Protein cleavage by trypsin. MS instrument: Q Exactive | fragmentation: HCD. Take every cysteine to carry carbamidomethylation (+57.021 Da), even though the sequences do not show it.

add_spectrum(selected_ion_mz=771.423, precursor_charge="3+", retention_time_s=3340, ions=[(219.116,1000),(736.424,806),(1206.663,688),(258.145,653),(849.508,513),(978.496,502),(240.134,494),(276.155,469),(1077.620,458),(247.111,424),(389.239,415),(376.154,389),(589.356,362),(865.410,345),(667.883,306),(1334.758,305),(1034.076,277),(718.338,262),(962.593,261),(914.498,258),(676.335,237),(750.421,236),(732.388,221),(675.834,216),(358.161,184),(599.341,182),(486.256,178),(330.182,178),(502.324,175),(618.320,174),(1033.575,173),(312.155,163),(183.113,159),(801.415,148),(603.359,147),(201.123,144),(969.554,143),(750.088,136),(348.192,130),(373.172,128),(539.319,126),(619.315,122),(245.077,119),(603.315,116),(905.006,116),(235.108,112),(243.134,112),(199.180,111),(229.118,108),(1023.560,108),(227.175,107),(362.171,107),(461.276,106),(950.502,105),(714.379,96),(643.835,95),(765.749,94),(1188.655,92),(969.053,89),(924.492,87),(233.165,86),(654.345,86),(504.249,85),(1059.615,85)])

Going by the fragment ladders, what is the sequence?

The uncharged mass of the precursor at m/z 771.423 (3+) is 2311.247 Da.

Series: y; read from: C-terminus; start: water plus a proton (19.018):
y2 276.155: +257.137 = perhaps E + K, or R + T (order unknown)
y3 389.239: +113.084 = L/I
y4 502.324: +113.085 = L/I
y5 589.356: +87.032 = S
y6 736.424: +147.068 = F
y7 849.508: +113.084 = L/I
y8 962.593: +113.085 = L/I
y9 1077.620: +115.027 = D
y10 1206.663: +129.043 = E
y11 1334.758: +128.095 = K
Intact peptide (MH+) less the final y ion: 977.50 = unidentified residues

The b-ion series, read from the N-terminus, with a start of 1.007 (one proton):
b2 247.111: +246.104 = perhaps M(+15.99) + V (order unknown)
b3 376.154: +129.043 = E
b4 504.249: +128.095 = K
b5 603.315: +99.066 = V
b6 718.338: +115.023 = D
b7 865.410: +147.072 = F
b8 978.496: +113.086 = L/I

Result: [gap 246.104]EKVDFLKEDLLFSLL[gap 257.137], incomplete where a mass is shown. Read L as L or I.

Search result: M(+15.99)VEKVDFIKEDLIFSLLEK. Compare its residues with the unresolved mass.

M(+15.99)V weighs 246.104, for the gap of 246.104.
EK weighs 257.138, for the gap of 257.137.
Peptide mass: 2311.239 Da (calculated).

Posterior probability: 99%
Identified fragments:
183.11 → b2-CH4SO
199.18 → int. LI-CO
201.12 → int. SL
219.12 → a2
227.18 → int. LI
229.12 → int. VE
235.11 → int. FS
243.13 → int. LE
245.08 → int. ED
247.11 → b2
258.15 → y2-H2O
276.16 → y2
312.16 → b3-CH4SO
330.18 → int. IFS-H2O
348.19 → int. IFS
358.16 → int. EDL
362.17 → int. VDF
373.17 → int. KED
376.15 → b3
389.24 → y3
461.28 → int. LIFS
486.26 → int. IKED
502.32 → y4
504.25 → b4
539.32 → y9^2
589.36 → y5
603.32 → b5
618.32 → b10^2
654.35 → b6-CH4SO
667.88 → y11^2
675.83 → b11^2
676.34 → b11^2 iso1
718.34 → b6
736.42 → y6
750.09 → parent-CH4SO^3
750.42 → parent-CH4SO^3 iso1
765.75 → parent-NH3^3
801.42 → b7-CH4SO
849.51 → y7
865.41 → b7
905.01 → y15^2
914.50 → b8-CH4SO
950.50 → a8
962.59 → y8
969.05 → y16^2
969.55 → y16^2 iso1
978.50 → b8
1033.58 → y17^2
1034.08 → y17^2 iso1
1059.62 → y9-H2O
1077.62 → y9
1188.66 → y10-H2O
1206.66 → y10
1334.76 → y11